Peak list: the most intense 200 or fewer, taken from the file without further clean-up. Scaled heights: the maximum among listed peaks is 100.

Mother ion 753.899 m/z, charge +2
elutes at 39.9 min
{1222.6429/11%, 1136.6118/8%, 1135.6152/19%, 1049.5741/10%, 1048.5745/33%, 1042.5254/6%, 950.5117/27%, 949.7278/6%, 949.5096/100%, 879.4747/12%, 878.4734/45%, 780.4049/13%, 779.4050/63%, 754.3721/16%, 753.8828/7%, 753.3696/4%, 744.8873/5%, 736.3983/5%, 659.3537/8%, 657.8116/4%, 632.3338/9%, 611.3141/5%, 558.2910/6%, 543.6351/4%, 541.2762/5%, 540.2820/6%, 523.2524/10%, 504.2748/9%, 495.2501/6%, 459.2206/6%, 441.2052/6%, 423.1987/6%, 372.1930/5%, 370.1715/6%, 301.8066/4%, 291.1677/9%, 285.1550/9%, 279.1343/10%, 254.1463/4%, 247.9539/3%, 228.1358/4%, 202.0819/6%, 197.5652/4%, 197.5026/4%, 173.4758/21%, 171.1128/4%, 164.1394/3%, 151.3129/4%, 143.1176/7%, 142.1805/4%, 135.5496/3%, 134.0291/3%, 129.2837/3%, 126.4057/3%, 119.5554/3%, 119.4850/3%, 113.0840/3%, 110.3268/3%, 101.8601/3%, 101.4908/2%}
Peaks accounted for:
291.17 y3
504.27 y5
632.33 y6
779.41 y7
878.47 y8
949.51 y9
1048.57 y10
1135.62 y11
1222.64 y12
171.11 b2
285.16 b3
372.19 b4
459.22 b5
558.29 b6
441.21 b5-H2O
540.28 b6-H2O
611.31 b7-H2O
143.12 a2
744.89 p-H2O^2
202.08 internal NS
228.14 internal IN
780.40 y7 13C
879.47 y8 13C
950.51 y9 13C
1049.57 y10 13C
1136.61 y11 13C
Candidates, best first:
* GINSSVAVFQNVSGK	99%
Chemical formula: C65H107N19O22
Calculated mass: 1505.7838 Da
Cleavages seen: 10 of 14
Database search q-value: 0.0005
Protein match: Ketol-acid reductoisomerase, mitochondrial (ilv5, B6JVI5)
Protein positions: 240-254
Precursor neutral mass: 1505.783 Da
Order taken from the database: G1-I2, N11-V12, S13-K15

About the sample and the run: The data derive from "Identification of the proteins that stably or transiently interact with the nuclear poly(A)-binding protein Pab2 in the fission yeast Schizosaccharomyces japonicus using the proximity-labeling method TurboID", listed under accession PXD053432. Origin (species): Schizosaccharomyces japonicus. Digestion of the proteins employed trypsin. Fragment spectra were generated by HCD and measured on Orbitrap Fusion.